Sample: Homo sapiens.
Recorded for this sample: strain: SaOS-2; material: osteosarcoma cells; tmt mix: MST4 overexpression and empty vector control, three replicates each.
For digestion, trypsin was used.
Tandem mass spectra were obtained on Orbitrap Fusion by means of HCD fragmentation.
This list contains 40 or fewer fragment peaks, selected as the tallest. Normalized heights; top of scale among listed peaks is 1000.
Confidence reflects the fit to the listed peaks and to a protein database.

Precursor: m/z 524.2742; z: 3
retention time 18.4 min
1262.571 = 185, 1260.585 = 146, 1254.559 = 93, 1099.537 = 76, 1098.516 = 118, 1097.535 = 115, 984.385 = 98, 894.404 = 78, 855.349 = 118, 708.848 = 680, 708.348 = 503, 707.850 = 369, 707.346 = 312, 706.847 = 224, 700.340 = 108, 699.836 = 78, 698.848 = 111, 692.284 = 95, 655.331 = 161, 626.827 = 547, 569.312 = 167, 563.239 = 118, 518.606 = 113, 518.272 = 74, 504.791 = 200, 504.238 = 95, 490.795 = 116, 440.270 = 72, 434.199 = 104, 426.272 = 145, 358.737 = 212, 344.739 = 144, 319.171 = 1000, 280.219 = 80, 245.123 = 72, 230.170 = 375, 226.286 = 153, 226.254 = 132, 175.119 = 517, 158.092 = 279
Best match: (+229.16)-K(+229.16)EYEEDGSR
Assignment confidence: 0.99
Chemical formula: C61[13C]8H109N15[15N]2O24
Theoretical neutral mass: 1569.8040 Da
Intensity explained: 53%
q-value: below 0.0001
Species: Homo sapiens
Measured neutral mass: 1569.801 Da
Assignments:
- 175.119: y1
- 319.171: y3
- 434.199: y4
- 563.239: y5
- 692.284: y6
- 855.349: y7
- 984.385: y8
- 358.737: b2^2
- 440.270: b3^2
- 504.791: b4^2
- 569.312: b5^2
- 626.827: b6^2
- 655.331: b7^2
- 698.848: b8^2
- 158.092: y1-17
- 245.123: y2-17
- 518.272: precursor-18^3
- 518.606: precursor-17^3
- 230.170: cleaved tag